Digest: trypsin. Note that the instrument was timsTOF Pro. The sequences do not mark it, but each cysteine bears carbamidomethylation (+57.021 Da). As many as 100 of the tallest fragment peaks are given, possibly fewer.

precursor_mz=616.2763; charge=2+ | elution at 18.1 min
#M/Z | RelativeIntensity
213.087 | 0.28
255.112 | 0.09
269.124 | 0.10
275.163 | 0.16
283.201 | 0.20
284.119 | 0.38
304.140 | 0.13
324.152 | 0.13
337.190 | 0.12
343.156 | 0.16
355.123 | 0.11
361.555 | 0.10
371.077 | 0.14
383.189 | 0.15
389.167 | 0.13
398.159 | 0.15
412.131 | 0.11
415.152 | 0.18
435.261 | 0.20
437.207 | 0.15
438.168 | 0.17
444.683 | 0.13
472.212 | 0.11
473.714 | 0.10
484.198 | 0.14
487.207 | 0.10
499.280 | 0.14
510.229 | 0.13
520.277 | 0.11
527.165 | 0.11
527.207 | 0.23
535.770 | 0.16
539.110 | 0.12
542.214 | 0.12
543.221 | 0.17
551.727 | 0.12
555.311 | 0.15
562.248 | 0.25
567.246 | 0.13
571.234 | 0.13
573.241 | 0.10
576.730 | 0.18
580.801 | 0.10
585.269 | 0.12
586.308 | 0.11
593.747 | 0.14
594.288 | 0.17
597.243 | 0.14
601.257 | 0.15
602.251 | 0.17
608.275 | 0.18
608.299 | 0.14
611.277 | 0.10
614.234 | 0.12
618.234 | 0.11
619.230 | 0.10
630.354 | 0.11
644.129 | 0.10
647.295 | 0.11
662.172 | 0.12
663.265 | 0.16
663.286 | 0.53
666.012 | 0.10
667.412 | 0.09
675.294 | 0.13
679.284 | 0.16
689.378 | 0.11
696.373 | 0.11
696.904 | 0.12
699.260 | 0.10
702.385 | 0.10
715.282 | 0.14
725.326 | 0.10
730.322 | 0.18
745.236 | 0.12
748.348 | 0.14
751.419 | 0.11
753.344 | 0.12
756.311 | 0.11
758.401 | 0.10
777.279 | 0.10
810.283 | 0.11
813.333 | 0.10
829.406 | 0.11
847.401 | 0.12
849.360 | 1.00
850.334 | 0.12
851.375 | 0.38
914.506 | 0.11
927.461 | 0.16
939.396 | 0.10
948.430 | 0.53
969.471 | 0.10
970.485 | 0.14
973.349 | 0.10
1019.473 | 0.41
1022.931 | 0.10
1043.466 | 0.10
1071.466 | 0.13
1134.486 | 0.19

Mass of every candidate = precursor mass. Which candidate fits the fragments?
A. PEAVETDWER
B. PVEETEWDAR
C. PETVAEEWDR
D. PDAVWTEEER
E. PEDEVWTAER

Choice D, PDAVWTEEER.

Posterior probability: 0.99
Fragment assignments:
- b2, 213.087
- b3, 284.119
- b4, 383.189
- internal DAVW, 472.212
- y8++, 510.229
- y4, 562.248
- y5, 663.286
- y6, 849.360
- y7, 948.430
- y8, 1019.473
- y9, 1134.486